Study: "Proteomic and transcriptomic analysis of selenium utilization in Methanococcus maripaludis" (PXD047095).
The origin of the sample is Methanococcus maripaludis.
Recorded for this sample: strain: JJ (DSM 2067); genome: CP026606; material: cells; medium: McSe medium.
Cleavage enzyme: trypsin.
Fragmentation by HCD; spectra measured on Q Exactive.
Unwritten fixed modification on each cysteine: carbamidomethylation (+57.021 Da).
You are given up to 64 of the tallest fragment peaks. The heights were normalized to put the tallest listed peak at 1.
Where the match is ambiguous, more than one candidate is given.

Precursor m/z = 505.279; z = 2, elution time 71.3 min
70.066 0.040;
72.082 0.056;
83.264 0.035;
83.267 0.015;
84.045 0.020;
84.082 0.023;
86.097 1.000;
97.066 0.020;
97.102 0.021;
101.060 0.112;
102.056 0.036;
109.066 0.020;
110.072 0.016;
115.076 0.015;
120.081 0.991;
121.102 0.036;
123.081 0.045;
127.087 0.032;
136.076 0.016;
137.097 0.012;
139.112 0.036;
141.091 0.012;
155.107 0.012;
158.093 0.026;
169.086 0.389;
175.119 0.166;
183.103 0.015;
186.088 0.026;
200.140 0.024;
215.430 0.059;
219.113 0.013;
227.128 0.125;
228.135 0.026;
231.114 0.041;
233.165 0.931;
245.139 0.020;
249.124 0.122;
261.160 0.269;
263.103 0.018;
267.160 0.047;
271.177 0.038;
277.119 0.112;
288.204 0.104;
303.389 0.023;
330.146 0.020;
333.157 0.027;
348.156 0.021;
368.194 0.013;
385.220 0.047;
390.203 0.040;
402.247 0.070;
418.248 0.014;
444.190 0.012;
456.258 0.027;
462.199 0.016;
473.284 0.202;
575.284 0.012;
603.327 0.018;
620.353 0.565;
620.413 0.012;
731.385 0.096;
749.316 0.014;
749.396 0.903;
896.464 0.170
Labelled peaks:
mz,ion
84.045,E-H2O immonium
86.097,L/I immonium
102.056,E immonium
120.081,F immonium
158.093,y1-NH3
175.119,y1
186.088,internal AN
200.140,internal NI-CO
219.113,internal FA
228.135,internal NI
233.165,a2
249.124,internal FE-CO
261.160,b2
271.177,y2-NH3
277.119,internal FE
288.204,y2
330.146,internal EFA-H2O
333.157,internal FAN
348.156,internal EFA
385.220,y3-NH3
390.203,b3
402.247,y3
456.258,y4-NH3
462.199,internal EFAN
473.284,y4
603.327,y5-NH3
620.353,y5
731.385,y6-H2O
749.396,y6
896.464,y7
Possible peptides:
  LFEFANIR: 99%
Modified residues: none
Intensity explained: 82%
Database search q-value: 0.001
Neutral mass: 1008.543 Da
Termini: one end was not made by the enzyme
Order not shown by the fragments: none